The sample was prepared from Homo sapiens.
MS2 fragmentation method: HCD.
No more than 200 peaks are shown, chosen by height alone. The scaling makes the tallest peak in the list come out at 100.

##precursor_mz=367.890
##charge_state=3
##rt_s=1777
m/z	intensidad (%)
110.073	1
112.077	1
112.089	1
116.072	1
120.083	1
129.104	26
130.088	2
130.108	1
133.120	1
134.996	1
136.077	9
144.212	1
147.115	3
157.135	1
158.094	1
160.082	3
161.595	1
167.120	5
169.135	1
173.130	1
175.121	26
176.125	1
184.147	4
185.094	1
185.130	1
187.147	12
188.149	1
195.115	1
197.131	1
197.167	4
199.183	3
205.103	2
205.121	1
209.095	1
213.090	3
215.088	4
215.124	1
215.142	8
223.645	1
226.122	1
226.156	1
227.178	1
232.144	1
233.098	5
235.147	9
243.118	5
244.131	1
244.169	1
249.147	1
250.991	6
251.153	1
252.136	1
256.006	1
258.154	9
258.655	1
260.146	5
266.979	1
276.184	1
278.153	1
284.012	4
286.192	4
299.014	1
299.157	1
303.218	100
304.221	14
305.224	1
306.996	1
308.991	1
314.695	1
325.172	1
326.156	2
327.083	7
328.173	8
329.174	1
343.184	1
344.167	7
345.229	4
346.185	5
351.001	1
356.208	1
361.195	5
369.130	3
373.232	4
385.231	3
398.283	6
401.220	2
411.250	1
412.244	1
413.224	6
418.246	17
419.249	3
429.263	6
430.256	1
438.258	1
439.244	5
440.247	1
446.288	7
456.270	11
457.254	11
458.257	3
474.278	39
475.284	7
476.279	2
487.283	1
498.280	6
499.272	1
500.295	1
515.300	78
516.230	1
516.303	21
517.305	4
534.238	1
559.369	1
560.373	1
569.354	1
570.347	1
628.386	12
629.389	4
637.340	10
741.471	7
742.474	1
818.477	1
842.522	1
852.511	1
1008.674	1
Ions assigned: 175.121 y1; 303.218 y2; 418.246 y3; 515.300 y4; 258.154 y4(2+); 628.386 y5; 314.695 y5(2+); 741.471 y6; 842.522 y7; 487.283 y8(2+); 260.146 b2; 361.195 b3; 474.278 b4; 158.094 y1-17; 286.192 y2-17; 401.220 y3-17; 249.147 y4-18(2+); 243.118 b2-17; 343.184 b3-18; 344.167 b3-17; 456.270 b4-18; 457.254 b4-17; 569.354 b5-18; 446.288 a4; 185.094 internal PD-28; 187.147 internal TI-28; 197.131 internal TI-18; 199.183 internal IL-28; 205.103 internal MT-28; 213.090 internal PD; 215.088 internal MT-18; 215.142 internal TI; 227.178 internal IL; 233.098 internal MT; 244.131 internal DK; 328.173 internal MTI-18; 346.185 internal MTI; 112.089 imm(R-17); 176.125 y1 iso1; 188.149 internal TI-28 iso1; 258.655 y4(2+) iso1; 304.221 y2 iso1; 305.224 y2 iso2; 329.174 internal MTI-18 iso1; 419.249 y3 iso1; 458.257 b4-17 iso1; 475.284 b4 iso1; 516.303 y4 iso1; 517.305 y4 iso2; 629.389 y5 iso1; 742.474 y6 iso1
Candidates, best first:
  KMTILPDKR, probability 0.99
PTMs: none | Molecular formula: C48H88N14O13S | Share of listed intensity explained: 72% | Cleavages seen: 8 of 8 | From protein: Synaptotagmin-11 (SYT11, Q9BT88) | Location: 199-207 | Organism: Homo sapiens | Order not shown by the fragments: none